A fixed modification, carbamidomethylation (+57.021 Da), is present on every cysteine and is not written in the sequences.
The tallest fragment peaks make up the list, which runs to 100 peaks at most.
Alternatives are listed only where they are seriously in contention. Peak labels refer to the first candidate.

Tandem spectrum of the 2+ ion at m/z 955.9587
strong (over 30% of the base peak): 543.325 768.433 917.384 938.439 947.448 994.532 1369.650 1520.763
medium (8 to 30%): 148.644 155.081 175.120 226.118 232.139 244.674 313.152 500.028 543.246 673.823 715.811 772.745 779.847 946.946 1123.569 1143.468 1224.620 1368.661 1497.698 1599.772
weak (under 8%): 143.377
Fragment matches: b2 (155.081) | y1 (175.120) | b3 (226.118) | y2 (232.139) | b4 (313.152) | b6 (543.246) | y5 (543.325) | y7 (768.433) | b10 (917.384) | precursor-H2O²⁺ (946.946) | precursor-NH3²⁺ (947.448) | y9 (994.532) | y10 (1123.569) | b12 (1143.468) | y11 (1224.620) | y13 (1368.661) | y14 (1497.698)
Top candidate: PGASTEGSTEPEPQPLTGR
Estimated probability: 0.99
Elemental formula: C79H127N23O32
Precursor mass error: +0.6 ppm
Explained intensity: 67%
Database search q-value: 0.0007
From protein: Telomeric repeat-binding factor 2-interacting protein 1 (Terf2ip, Q91VL8)
Residues: 112-130
Protein's organism: Mus musculus
Observed mass: 1909.903 Da
Order not shown by the fragments: P1-G2, G7-S8, P11-E12, P13-Q14, P15-T17

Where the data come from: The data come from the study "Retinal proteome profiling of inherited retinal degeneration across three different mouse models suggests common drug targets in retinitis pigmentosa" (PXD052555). The material is from Mus musculus. Sample conditions: material: retina; genotype: Pde6b rd10 homozygous; health: retinitis pigmentosa model; time: postnatal day 38; setting: dark rearing to postnatal day 28, then cyclic light rearing for 9 days; sex: male. Protease for the digest: trypsin. Fragment spectra were generated by HCD and measured on Q Exactive.